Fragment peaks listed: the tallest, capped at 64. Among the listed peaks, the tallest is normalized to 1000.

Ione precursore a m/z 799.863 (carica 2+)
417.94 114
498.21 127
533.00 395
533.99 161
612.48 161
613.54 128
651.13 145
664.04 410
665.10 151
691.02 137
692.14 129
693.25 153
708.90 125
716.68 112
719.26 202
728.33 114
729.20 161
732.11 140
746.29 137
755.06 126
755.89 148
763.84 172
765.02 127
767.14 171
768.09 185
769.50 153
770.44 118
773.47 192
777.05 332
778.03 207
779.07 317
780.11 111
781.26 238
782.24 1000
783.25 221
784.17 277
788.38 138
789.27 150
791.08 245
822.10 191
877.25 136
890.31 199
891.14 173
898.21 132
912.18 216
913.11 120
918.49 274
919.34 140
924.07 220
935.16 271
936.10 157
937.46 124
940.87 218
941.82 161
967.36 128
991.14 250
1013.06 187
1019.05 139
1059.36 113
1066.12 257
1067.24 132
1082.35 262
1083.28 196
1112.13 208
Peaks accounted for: y3 417.94; y4 533.00; y4+i 533.99; y5 664.04; y5+i 665.10; b6-18 691.02; y6 777.05; y6+i 778.03; b7 822.10; y7 890.31; b8 935.16; b8+i 936.10; y8 1019.05; b9 1066.12; b9+i 1067.24
Top hit: AVDMYEILMDENR
Match confidence: 0.98
Elemental formula: C67H107N17O24S2
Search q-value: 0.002
Order taken from the database: A1-Y5, E11-R13

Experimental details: The protein sample was treated with trypsin for digestion. Ions fragmented via CID. Fragment tolerance: 0.5 m/z.